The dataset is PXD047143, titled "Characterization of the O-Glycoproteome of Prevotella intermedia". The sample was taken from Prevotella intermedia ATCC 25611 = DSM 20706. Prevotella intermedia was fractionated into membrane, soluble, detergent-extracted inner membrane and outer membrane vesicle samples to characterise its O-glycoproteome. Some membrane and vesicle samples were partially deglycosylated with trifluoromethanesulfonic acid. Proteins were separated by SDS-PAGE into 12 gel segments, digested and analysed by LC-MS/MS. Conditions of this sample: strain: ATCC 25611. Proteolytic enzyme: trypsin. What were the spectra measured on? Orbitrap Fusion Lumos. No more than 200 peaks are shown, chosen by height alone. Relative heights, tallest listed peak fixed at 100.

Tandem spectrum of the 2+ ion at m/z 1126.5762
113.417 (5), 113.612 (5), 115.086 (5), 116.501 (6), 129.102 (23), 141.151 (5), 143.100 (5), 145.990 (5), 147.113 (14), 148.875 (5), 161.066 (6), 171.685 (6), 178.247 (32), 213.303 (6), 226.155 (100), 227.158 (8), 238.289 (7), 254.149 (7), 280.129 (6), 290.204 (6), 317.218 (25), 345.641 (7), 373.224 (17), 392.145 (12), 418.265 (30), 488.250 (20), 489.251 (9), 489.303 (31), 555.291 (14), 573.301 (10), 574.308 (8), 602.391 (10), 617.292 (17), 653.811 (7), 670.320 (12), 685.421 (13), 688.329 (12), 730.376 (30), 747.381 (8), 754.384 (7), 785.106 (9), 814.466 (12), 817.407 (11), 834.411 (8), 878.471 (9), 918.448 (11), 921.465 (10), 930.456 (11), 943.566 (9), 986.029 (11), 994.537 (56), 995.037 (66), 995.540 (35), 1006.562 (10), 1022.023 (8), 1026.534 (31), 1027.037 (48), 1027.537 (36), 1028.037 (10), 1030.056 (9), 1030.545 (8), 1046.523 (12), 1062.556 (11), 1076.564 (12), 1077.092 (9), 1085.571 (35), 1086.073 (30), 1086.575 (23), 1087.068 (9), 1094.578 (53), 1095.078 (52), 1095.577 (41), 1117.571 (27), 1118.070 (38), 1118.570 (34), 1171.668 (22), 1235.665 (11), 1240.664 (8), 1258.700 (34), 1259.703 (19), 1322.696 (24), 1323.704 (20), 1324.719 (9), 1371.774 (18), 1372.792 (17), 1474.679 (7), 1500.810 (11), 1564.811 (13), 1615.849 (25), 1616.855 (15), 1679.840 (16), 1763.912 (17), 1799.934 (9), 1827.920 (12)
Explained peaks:
147.113: y1
317.218: y3
418.265: y4
489.303: y5
602.391: y6
878.471: y8
1006.562: y9
1235.665: y11
1322.696: y12
1564.811: y14
1679.840: y15
1026.534: y18^2+
573.301: b5
688.329: b6
930.456: b8
129.102: y1-H2O
685.421: y7-CH4SO
814.466: y8-CH4SO
1171.668: y11-CH4SO
1258.700: y12-CH4SO
1371.774: y13-CH4SO
1615.849: y15-CH4SO
994.537: y18-CH4SO^2+
280.129: b3-H2O
555.291: b5-H2O
670.320: b6-H2O
1094.578: precursor-CH4SO^2+
1117.571: precursor-H2O^2+
373.224: int. PKF
392.145: int. FDE
488.250: int. PKFD
617.292: int. PKFDE
730.376: int. PKFDEL
489.251: int. PKFD isotope
995.037: y18-CH4SO^2+ isotope
995.540: y18-CH4SO^2+ 2nd isotope
1027.037: y18^2+ isotope
1027.537: y18^2+ 2nd isotope
1028.037: y18^2+ 3rd isotope
1095.078: precursor-CH4SO^2+ isotope
1095.577: precursor-CH4SO^2+ 2nd isotope
1118.070: precursor-H2O^2+ isotope
1118.570: precursor-H2O^2+ 2nd isotope
1259.703: y12-CH4SO isotope
1323.704: y12 isotope
1324.719: y12 2nd isotope
1616.855: y15-CH4SO isotope
Suggested sequence: EAPKFDELSTQKEM(ox)LATGIK
Probability: 99%
Alternatives: nothing close
Mods: oxidation on M14; Molecular formula: C98H162N24O34S; Calculated mass: 2251.1406 Da; Share of listed intensity explained: 66%; Backbone bonds with an ion: 12 of 19; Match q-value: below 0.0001; Neutral mass: 2251.138 Da; Order taken from the database: E1-A2, P3-F5, E7-L8, T10-Q11, E13-M14, G18-I19